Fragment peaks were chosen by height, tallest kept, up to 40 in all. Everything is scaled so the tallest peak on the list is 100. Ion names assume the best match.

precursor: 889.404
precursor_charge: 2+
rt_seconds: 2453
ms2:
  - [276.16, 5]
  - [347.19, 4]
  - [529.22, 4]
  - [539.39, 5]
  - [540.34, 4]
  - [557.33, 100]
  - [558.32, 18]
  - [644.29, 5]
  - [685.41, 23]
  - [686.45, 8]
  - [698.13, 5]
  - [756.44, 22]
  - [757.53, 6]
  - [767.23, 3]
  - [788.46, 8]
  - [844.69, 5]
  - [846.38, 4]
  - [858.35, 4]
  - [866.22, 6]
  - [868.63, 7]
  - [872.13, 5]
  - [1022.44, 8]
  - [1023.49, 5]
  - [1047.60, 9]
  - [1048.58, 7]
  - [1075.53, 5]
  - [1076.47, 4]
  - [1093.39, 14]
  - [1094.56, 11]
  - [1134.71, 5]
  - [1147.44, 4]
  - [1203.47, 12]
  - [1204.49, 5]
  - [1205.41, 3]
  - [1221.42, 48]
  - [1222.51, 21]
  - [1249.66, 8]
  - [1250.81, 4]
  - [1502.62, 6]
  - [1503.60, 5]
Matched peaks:
276.16 y2
347.19 y3
557.33 y5
685.41 y6
756.44 y7
1047.60 y9
1134.71 y10
1249.66 y11
788.46 y13++
529.22 b4
644.29 b5
1022.44 b8
1093.39 b9
1221.42 b10
1502.62 b13
539.39 y5-H2O
1075.53 b9-H2O
1203.47 b10-H2O
558.32 y5 13C
686.45 y6 13C
757.53 y7 13C
1023.49 b8 13C
1048.58 y9 13C
1094.56 b9 13C
1222.51 b10 13C
1250.81 y11 13C
1503.60 b13 13C
Best candidate: SDYYDSYQAQPLATR (prob. 99%)
Chemical formula: C78H112N20O28
Intensity explained: 86%

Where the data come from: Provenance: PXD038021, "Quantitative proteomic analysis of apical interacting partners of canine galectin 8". The sample derives from Canis lupus familiaris. The study asks which apical surface proteins of polarized canine epithelial cells bind extracellular galectin 8, which lengthens primary cilia. Apical proteins were biotinylated, incubated with GST-galectin 8, purified by two-step affinity purification and identified by GeLC-MS/MS in two independent experiments. Sample details: treatment: GST-galectin 8 pull-down; extract: apical biotinylation and two-step affinity purification. Digestion enzyme: trypsin. The fragmentation method was CID, and the measurements were made on LTQ Orbitrap Elite. Fragment m/z values are accurate only to about 0.5.